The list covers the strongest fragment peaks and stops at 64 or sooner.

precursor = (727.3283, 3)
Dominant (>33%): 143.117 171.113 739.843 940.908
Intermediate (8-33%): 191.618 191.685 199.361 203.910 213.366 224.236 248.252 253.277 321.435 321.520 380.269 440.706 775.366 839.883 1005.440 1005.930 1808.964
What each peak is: [(739.843, "y13^2"), (775.366, "y14^2 +A"), (839.883, "y15^2 +E"), (940.908, "y17^2 +DS"), (1005.440, "y18^2 +E"), (171.113, "b2 +GI"), (143.117, "a2")]
Top hit: GIEDSEASEEVSEIGDKEEK [0.90]
Modifications: none
Molecular formula: C88H142N22O42
Calculated mass: 2178.9652 Da
Precursor mass error: -1.0 ppm
Share of listed intensity explained: 61%
Backbone bonds with an ion: 5 of 19
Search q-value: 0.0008
From protein: CRM domain-containing protein (AN1_LOCUS20767, A0A654FWU6)
Position in protein: 118-137
Measured neutral mass: 2178.963 Da
Order not fixed by the main ion series: G1-I2, D4-S5, S8-K20

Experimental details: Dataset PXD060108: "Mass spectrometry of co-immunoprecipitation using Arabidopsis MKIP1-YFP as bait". Organism of origin: Arabidopsis thaliana. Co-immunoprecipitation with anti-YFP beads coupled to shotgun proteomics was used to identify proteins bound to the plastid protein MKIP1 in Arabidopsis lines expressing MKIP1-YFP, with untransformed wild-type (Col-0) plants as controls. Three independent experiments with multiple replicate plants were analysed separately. Recorded for this sample: strain: Col-0; extract: anti-YFP co-immunoprecipitate. Digestion: trypsin. Acquisition was done on Q Exactive. Fragment m/z values are singly charged equivalents where a charge could be assigned, and as recorded otherwise.